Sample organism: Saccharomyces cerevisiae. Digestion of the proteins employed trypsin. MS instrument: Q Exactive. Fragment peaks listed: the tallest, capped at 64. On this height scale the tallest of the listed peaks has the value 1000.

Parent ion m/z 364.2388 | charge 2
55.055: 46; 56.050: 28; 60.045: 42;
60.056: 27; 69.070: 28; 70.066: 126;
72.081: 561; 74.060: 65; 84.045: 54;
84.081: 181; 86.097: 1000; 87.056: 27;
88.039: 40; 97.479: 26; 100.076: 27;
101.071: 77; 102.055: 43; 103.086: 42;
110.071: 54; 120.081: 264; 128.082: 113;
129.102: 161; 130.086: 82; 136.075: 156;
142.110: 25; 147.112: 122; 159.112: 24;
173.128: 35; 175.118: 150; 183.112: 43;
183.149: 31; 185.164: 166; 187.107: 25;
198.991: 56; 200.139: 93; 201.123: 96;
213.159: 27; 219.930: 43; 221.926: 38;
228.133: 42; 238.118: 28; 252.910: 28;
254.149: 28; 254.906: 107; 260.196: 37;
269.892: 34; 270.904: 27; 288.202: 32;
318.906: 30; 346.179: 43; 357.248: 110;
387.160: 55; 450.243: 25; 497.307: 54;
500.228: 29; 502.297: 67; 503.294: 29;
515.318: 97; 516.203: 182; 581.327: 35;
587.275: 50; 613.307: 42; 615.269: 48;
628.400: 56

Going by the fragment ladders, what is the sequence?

Precursor m/z 364.2388 at 2+ works out to 726.463 Da neutral mass.

y ions in order from the C-terminus, measured from water plus a proton (19.018):
y1 147.112: +128.094 = K
y2 260.196: +113.084 = L/I
y3 357.248: +97.052 = P
y5 515.318: +158.070 = a gap, perhaps A + S, or G + T
y6 628.400: +113.082 = L/I
End of the y ladder to MH+: 99.07 = V

These singly charged ions give only part of the sequence: VL{158.070}PLK. Mass does not tell L from I, so L stands for either.

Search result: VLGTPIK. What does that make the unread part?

Gap 158.070 -> GT (158.069)
The peptide's calculated mass is 726.464 Da.

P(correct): 98%
Marked peaks: 147.112 y1 | 260.196 y2 | 357.248 y3 | 515.318 y5 | 628.400 y6 | 213.159 b2 | 129.102 y1-H2O | 130.086 y1-NH3 | 497.307 y5-H2O | 185.164 a2 | 70.066 immonium P | 72.081 immonium V | 74.060 immonium T | 84.081 immonium K-NH3 | 86.097 immonium L/I